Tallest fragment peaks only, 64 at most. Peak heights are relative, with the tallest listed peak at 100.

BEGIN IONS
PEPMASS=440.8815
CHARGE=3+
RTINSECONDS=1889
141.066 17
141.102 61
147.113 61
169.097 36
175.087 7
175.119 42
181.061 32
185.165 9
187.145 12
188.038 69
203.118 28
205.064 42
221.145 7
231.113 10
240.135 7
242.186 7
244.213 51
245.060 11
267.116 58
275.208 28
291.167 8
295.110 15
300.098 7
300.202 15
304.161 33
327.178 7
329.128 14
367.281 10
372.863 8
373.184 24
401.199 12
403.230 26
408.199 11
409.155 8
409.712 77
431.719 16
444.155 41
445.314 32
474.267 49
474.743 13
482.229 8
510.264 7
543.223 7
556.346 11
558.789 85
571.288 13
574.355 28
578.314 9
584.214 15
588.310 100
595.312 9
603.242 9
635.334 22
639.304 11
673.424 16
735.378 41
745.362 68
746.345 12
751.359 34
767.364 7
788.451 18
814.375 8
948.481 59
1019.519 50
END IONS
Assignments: 141.066 = b2-CH4SO, 147.113 = y1, 205.064 = b2, 275.208 = y2, 329.128 = internal PAC(cam), 372.863 = y10^3+, 444.155 = internal PAC(cam)D, 445.314 = y4, 474.743 = y8^2+, 510.264 = y9^2+, 543.223 = internal PAC(cam)DV, 556.346 = y5-H2O, 558.789 = y10^2+, 574.355 = y5, 584.214 = b6-CH4SO, 673.424 = y6, 788.451 = y7, 948.481 = y8, 1019.519 = y9
Best match: GM(ox)PAC(cam)DVEGLKK, 99%
Theoretical neutral mass: 1319.6214 Da
Explained intensity: 33%
Bond coverage: 9 of 11
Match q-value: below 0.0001
Source protein: Acetyl-CoA synthetase, putative (EHI_178960, C4LUV9)
Order not shown by the fragments: G1-M2, G9-L10
Likely co-fragmented peptide: M(ox)FNAVER/2 at m/z 441.71, with 175.119 = y1, 295.110 = b2, 304.161 = y2, 403.230 = y3, 409.155 = b3, 474.267 = y4, 588.310 = y5, 735.378 = y6

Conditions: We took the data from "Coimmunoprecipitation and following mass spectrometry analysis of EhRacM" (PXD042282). The sample material stems from Entamoeba histolytica HM-1:IMSS. Conditions of this sample: strain: HM-1:IMSS; material: trophozoites; genotype: empty vector (pEhEx-HA mock); treatment: DSP crosslinking; medium: BIS medium; extract: anti-HA co-immunoprecipitation eluate. enzyme=trypsin. Measurements were performed with Orbitrap Fusion Lumos as the instrument.